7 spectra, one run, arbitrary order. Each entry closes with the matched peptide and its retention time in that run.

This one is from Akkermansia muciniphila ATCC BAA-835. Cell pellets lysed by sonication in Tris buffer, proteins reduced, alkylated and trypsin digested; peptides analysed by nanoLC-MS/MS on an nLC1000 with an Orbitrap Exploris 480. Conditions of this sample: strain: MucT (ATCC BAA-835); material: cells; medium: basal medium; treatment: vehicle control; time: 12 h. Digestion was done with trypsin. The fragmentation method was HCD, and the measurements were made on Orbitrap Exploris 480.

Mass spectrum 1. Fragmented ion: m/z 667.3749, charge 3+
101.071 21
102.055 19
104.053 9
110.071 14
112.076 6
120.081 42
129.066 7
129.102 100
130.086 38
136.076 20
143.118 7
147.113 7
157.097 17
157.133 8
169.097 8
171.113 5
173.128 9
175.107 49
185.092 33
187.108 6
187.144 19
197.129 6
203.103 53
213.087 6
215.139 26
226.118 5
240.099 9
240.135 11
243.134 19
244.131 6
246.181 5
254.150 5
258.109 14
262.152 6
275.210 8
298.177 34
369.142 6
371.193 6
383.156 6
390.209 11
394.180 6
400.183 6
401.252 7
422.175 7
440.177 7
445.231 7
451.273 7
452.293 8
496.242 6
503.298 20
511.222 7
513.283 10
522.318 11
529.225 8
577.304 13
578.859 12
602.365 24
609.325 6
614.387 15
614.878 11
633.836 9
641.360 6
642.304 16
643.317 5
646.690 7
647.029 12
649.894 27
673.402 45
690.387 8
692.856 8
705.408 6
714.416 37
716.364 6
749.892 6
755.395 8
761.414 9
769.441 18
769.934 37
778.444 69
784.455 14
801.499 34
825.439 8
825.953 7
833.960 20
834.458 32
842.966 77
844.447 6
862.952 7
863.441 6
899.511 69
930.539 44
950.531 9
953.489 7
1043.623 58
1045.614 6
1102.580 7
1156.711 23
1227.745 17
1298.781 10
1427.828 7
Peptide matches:
  TTLEQEAAILEKAVIQSR (confidence 99%)
Assigned peaks:
101.071: imm Q
102.055: imm E
143.118: AV-28 internal
171.113: AV internal
175.107: a2
185.092: b2-18
187.144: TL-28 internal
197.129: TL-18 internal
203.103: b2
215.139: TL internal
240.099: EQ-18 internal
243.134: LE internal
258.109: EQ internal
262.152: y2
298.177: b3-18
371.193: LEQ internal
390.209: y3
400.183: QEAA internal
401.252: y7^2
445.231: b4
503.298: y4
522.318: y9^2
578.859: y10^2
602.365: y5
649.894: y12^2
673.402: y6
705.408: y13-18^2
714.416: y13^2
769.441: y14-18^2
769.934: y14-17^2
778.444: y14^2
801.499: y7
833.960: y15-18^2
834.458: y15-17^2
842.966: y15^2
899.511: y16^2
930.539: y8
1043.623: y9
1156.711: y10
1227.745: y11
1298.781: y12
1427.828: y13
Elution time: 47.2 minutes

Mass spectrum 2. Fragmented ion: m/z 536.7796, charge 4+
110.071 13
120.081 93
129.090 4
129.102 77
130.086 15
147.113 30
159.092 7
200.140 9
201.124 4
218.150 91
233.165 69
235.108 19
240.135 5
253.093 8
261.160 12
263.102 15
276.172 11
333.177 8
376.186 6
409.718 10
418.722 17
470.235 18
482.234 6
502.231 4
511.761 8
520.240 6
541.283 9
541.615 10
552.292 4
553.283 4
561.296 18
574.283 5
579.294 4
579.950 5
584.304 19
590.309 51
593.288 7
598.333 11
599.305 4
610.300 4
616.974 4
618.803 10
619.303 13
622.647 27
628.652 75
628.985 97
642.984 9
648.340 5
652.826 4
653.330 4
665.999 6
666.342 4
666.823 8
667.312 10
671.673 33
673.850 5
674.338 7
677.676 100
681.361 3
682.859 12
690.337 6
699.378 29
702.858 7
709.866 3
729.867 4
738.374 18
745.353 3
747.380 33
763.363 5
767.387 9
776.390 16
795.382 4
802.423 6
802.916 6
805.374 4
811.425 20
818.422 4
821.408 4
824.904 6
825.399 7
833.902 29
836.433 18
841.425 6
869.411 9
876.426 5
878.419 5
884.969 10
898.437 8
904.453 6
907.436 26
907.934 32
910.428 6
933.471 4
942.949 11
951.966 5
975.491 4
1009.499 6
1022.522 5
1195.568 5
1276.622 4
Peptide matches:
  LFDFKEKDVWHTKHDAK (confidence 99%)
Assigned peaks:
110.071: imm H
120.081: imm F
129.102: y1-18
130.086: y1-17
147.113: y1
159.092: imm W
200.140: y2-18
201.124: y2-17
218.150: y2
233.165: a2
235.108: FD-28 internal
253.093: HD internal
261.160: b2
263.102: FD internal
276.172: FK internal
333.177: y3
376.186: b3
409.718: y7-18^2
418.722: y7^2
470.235: y4
482.234: TKHD internal
511.761: y8^2
520.240: DFKE internal
541.283: y13^3
541.615: y13^3+i
552.292: y9-18^2
553.283: b9-17^2
561.296: y9^2
590.309: y14^3
598.333: y5
610.300: y10-17^2
618.803: y10^2
619.303: y10^2+i
628.652: y15^3
628.985: y15^3+i
642.984: b15^3
673.850: y11-18^2
674.338: y11-17^2
677.676: y16^3
681.361: y6-18
682.859: y11^2
699.378: y6
738.374: y12-18^2
747.380: y12^2
763.363: b6-17
802.423: y13-18^2
802.916: y13-17^2
811.425: y13^2
818.422: y7-18
836.433: y7
884.969: y14^2
933.471: y15-18^2
1022.522: y8
Elution time: 20.6 minutes

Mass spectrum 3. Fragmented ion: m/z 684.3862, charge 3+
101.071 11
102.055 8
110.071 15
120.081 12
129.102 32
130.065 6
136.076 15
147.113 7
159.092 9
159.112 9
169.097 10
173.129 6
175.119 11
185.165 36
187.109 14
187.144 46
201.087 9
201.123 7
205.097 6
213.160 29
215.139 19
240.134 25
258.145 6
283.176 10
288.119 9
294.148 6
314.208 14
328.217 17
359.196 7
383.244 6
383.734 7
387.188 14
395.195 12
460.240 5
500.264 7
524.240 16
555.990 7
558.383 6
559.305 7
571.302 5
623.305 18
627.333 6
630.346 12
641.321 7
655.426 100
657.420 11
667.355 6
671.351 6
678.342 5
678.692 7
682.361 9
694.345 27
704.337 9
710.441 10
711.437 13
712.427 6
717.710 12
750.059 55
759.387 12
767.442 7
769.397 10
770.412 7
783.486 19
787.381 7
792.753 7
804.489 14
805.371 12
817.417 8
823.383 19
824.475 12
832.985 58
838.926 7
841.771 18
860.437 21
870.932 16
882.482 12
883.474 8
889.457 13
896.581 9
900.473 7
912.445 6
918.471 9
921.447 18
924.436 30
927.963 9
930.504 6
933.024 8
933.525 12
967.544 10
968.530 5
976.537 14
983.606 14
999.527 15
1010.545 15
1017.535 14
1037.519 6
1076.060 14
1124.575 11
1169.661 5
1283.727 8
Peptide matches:
  VSAEPGKVNWSLQPGVKVR (confidence 99%)
Assigned peaks:
101.071: imm Q
102.055: imm E
159.092: imm W
159.112: a2
169.097: b2-18
175.119: y1
187.109: b2
240.134: b3-18
258.145: b3
283.176: PGK internal
288.119: SAE internal
328.217: y6^2
359.196: a4
383.734: y7-17^2
387.188: b4
558.383: y5
655.426: y6
783.486: y7
824.475: y15-17^2
832.985: y15^2
882.482: b9
896.581: y8
930.504: b18-17^2
933.024: y17^2
933.525: y17^2+i
967.544: y18-18^2
976.537: y18^2
983.606: y9
1169.661: y10
1283.727: y11
Likely interfering peptide: LVTPNKNYSITEAVETM(ox)K (3+), giving y1 147.113, b2 213.160, y2 294.148, b3 314.208, y3 395.195, y4 524.240, y5 623.305, y6 694.345, b7 767.442, y7 823.383, y8 924.436, b9 1017.535, y9 1037.519
Elution time: 24.3 minutes

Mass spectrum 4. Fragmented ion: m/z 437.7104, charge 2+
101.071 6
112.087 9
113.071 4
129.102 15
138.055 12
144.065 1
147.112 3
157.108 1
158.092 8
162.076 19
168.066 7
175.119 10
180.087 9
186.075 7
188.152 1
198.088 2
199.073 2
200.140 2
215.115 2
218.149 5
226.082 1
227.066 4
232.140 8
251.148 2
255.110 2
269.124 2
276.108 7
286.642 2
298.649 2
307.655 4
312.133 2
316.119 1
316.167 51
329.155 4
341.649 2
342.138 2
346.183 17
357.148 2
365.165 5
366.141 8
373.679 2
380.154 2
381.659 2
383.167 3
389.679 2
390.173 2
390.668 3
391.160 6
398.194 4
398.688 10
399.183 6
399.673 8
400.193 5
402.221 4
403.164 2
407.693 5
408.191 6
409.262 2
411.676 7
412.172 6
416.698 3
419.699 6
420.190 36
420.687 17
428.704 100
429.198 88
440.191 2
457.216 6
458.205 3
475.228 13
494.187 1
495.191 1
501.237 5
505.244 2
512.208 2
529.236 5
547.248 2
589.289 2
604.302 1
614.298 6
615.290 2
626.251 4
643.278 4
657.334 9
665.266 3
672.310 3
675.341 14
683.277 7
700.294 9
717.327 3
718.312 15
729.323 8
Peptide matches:
  QDRENGR (confidence 99%)
Assigned peaks:
101.071: a1
112.087: imm R-17
157.108: y1-18
158.092: y1-17
175.119: y1
215.115: y2-17
226.082: b2-18
227.066: b2-17
232.140: y2
307.655: y5-17^2
316.167: y5^2
329.155: y3-17
341.649: b6-18^2
342.138: b6-17^2
346.183: y3
365.165: y6-17^2
373.679: y6^2
383.167: b3-17
400.193: b3
428.704: prec-18^2
429.198: prec-17^2
457.216: y4-18
475.228: y4
501.237: a4
512.208: b4-17
529.236: b4
614.298: y5-17
626.251: b5-17
643.278: b5
683.277: b6-17
700.294: b6
729.323: y6-17
Elution time: 6.4 minutes

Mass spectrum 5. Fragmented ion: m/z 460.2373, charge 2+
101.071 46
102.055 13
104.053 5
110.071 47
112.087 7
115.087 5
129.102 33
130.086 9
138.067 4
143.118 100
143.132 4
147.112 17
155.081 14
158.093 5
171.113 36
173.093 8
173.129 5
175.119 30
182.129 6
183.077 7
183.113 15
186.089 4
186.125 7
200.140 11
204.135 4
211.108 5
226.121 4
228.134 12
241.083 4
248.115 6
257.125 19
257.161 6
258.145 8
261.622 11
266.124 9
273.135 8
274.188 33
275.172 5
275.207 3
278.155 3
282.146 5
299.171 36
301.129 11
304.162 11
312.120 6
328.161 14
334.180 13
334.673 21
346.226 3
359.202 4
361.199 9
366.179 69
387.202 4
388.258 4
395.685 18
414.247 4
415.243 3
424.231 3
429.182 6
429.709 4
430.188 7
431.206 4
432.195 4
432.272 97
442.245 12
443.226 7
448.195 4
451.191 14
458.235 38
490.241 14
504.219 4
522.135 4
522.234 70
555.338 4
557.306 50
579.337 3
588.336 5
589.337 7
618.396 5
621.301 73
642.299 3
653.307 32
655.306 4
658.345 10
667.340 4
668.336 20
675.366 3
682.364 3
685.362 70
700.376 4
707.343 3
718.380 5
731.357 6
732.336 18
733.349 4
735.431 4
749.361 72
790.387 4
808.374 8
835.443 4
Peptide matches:
  AVQVAM(ox)ER (confidence 99%)
Assigned peaks:
101.071: imm Q
102.055: imm E
104.053: imm M
112.087: imm R-17
143.118: a2
158.093: y1-17
171.113: b2
175.119: y1
261.622: y4^2
282.146: b3-17
299.171: b3
304.162: y2
366.179: y6-18^2
387.202: y3-64
458.235: y4-64
504.219: y4-18
522.234: y4
557.306: y5-64
621.301: y5
685.362: y6-64
731.357: y6-18
732.336: y6-17
749.361: y6
Likely interfering peptide: GAHYMSPR (2+), giving b3 266.124, y3 359.202, y4 490.241, y5 653.307
Elution time: 8.9 minutes

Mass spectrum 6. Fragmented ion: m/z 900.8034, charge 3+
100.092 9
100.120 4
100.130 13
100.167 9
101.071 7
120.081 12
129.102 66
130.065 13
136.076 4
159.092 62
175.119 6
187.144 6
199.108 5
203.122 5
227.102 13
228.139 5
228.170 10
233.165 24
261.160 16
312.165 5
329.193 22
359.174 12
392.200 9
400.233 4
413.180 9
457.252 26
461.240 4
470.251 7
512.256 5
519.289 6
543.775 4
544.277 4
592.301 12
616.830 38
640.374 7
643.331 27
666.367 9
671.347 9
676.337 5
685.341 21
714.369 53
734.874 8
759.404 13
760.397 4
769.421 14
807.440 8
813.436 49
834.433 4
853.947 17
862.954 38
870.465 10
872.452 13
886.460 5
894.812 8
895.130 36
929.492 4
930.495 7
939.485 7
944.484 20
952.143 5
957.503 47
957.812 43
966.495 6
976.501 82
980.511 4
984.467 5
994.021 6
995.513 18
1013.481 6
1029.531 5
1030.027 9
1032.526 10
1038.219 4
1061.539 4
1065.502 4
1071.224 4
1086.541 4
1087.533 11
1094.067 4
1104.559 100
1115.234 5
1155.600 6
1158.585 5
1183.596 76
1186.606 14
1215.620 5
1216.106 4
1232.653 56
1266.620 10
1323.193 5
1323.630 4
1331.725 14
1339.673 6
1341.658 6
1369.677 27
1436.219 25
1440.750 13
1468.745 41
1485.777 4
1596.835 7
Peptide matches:
  ATRPTLETSPEWVKQYVAWGAGPR (confidence 99%)
Assigned peaks:
101.071: imm Q
136.076: imm Y
159.092: imm W
175.119: y1
199.108: PT internal
227.102: PE internal
228.170: VK internal
312.165: b3-17
329.193: b3
400.233: y4
413.180: PEW internal
457.252: y5
470.251: b9-18^2
592.301: b11^2
616.830: y11^2
640.374: b6
643.331: y6
666.367: y12^2
676.337: b12-18^2
685.341: b12^2
714.369: y7
734.874: b13^2
759.404: y13^2
769.421: b7
813.436: y8
853.947: b15-18^2
862.954: b15^2
870.465: b8
872.452: y15^2
895.130: prec-17^3
939.485: b9-18
944.484: b16^2
957.503: b9
966.495: y17^2
976.501: y9
994.021: b17^2
1029.531: b18^2
1030.027: b18^2+i
1087.533: y10-17
1104.559: y10
1155.600: a11
1183.596: b11
1186.606: b21^2
1215.620: y11-17
1232.653: y11
1331.725: y12
1369.677: b12
1440.750: a13
1468.745: b13
1596.835: b14
Elution time: 35.0 minutes

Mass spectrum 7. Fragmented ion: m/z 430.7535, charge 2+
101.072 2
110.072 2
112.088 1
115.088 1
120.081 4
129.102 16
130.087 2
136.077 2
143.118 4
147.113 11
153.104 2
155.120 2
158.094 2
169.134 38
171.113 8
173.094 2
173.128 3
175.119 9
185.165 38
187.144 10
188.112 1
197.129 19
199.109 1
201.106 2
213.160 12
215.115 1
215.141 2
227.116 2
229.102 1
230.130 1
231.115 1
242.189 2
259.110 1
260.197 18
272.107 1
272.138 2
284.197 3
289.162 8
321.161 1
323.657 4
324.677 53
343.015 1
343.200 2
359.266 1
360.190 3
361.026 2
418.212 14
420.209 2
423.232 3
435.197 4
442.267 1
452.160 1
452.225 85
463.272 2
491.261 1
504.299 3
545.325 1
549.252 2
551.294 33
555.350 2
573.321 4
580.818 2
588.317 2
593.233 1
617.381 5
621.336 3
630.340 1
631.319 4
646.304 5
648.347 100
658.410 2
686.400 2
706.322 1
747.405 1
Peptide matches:
  IVPVYGGR (confidence 99%)
Assigned peaks:
112.088: imm R-17
136.077: imm Y
158.094: y1-17
169.134: VP-28 internal
175.119: y1
185.165: a2
197.129: VP internal
213.160: b2
215.115: y2-17
272.138: y3-17
289.162: y3
324.677: y6^2
360.190: PVY internal
435.197: y4-17
452.225: y4
551.294: y5
631.319: y6-17
648.347: y6
Likely interfering peptide: SRICIIR (2+), giving y4 504.299, b5 573.321, y5 617.381, b6 686.400
Elution time: 17.2 minutes